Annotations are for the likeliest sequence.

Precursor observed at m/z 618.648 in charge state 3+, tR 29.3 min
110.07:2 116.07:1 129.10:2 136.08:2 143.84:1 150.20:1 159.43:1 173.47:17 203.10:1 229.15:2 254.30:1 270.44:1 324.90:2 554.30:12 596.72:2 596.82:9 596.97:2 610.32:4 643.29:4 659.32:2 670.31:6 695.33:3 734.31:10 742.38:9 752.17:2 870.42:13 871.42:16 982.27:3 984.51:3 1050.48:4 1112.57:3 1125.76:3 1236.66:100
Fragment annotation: y5 = 554.30, y8 = 871.42, y9 = 984.51, b6 = 643.29, b8 = 870.42, Imm-H = 110.07
Proposed peptide: GPHDVHVQIETSPPARN
Reliability: 90%
Not ruled out: none in contention
Modifications: none; Chemical formula: C79H124N26O26; Calculated mass: 1852.9180 Da; Explained intensity: 20%; Backbone bonds with an ion: 4 of 16; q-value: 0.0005; Order taken from the database: G1-H6, V7-Q8, E10-S12, P13-N17

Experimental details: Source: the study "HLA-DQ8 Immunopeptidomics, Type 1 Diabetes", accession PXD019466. organism=Homo sapiens. Sample details: material: B lymphoblastoid cells (EBV-transformed), HLA-DQ8 immunopurified peptides; extract: anti-HLA-DQ immunoaffinity, acid elution. These are peptides measured without any protease digest. MS/MS acquired on Orbitrap Fusion.